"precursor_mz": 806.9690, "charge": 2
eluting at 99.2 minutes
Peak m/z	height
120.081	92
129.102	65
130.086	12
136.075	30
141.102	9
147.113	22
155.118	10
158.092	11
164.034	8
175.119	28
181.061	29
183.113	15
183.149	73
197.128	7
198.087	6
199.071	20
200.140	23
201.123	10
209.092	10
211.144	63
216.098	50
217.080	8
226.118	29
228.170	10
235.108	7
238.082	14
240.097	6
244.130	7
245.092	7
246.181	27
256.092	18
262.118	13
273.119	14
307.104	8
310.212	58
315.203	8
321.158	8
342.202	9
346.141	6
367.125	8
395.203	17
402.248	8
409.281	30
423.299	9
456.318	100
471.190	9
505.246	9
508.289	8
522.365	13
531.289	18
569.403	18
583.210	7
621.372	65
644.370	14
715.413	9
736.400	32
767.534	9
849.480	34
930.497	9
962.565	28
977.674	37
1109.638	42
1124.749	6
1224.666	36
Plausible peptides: {"SQGSEFPIVVLPIVK": "firm, 99%"}
Chemical formula: C76H125N17O21 | Calculated mass: 1611.9236 Da | Precursor mass error: -0.1 ppm | Backbone bonds with an ion: 9 of 14 | Protein match: ATP-dependent RecD2 DNA helicase (recD2, A0A0B6AAI8) | Organism: Priestia megaterium | Order not shown by the fragments: S1-Q2, S4-E5, P7-I8, P12-I13
Labelled peaks: 120.081 = imm(F); 129.102 = y1-H2O; 130.086 = y1-NH3; 147.113 = y1; 198.087 = b2-H2O; 199.071 = b2-NH3; 216.098 = b2; 228.170 = y2-H2O; 246.181 = y2; 256.092 = b3-NH3; 273.119 = b3; 310.212 = PIV internal; 409.281 = PIVV internal; 423.299 = VLPI internal; 456.318 = y4; 522.365 = PIVVL internal; 569.403 = y5; 767.534 = y7; 977.674 = y9; 1124.749 = y10
Apparently also in the isolation window: FNKDFLIDLIGYR (2+), giving 175.119 = y1; 262.118 = b2; 395.203 = y3; 508.289 = y4; 621.372 = y5; 736.400 = y6; 849.480 = y7; 962.565 = y8; 1109.638 = y9; 1224.666 = y10

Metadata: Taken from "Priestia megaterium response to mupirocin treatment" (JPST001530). The origin of the sample is Priestia megaterium NBRC 15308 = ATCC 14581. Recorded for this sample: strain: NBRC 15308 (ATCC 14581). Digest: trypsin. Recorded on Q Exactive.